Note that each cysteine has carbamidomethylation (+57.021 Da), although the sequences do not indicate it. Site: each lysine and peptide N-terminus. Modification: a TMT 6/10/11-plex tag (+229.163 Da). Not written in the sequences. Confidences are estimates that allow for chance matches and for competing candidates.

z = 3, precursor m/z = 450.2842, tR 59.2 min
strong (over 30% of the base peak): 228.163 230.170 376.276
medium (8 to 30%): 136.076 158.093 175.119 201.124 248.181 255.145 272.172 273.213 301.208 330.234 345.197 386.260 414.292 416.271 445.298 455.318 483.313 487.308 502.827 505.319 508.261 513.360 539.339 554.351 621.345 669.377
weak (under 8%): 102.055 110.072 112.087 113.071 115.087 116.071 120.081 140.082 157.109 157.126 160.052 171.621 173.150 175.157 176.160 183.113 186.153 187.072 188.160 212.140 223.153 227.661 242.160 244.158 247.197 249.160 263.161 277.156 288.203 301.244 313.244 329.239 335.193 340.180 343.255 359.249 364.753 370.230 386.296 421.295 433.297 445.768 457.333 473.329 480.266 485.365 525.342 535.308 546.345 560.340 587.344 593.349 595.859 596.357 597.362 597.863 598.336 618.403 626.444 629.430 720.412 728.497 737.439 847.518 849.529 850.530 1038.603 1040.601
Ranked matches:
1. DYIVKPR | confident
PTMs: only the fixed ones | Elemental formula: C57[13C]8H107N13[15N]2O15 | Precursor mass error: +2.0 ppm | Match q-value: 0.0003 | Protein's organism: Emiliania huxleyi | Order not fixed by the main ion series: none
Labelled peaks:
R-NH3 immonium: 112.087
Y immonium: 136.076
y1-H2O: 157.109
y1-NH3: 158.093
y1: 175.119
tag ion: 230.170
y2-NH3: 255.145
y2: 272.172
b1: 345.197
y4(2+): 364.753
y5(2+): 421.295
a2: 480.266
y6(2+): 502.827
b2: 508.261
b5(2+): 539.339
a3: 593.349
b3: 621.345
y3: 629.430
b4: 720.412
y4: 728.497

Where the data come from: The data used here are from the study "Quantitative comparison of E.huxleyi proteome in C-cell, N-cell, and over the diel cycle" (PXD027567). Organism: Emiliania huxleyi. Quantitative TMT proteomics of whole-cell Emiliania huxleyi proteome over a 24 hour light/dark cycle, and comparing calcifying C-cells with non-calcifying N-cells. The design samples time points across the diel cycle. Enzyme: trypsin. Fragment spectra were generated by HCD and measured on Q Exactive HF.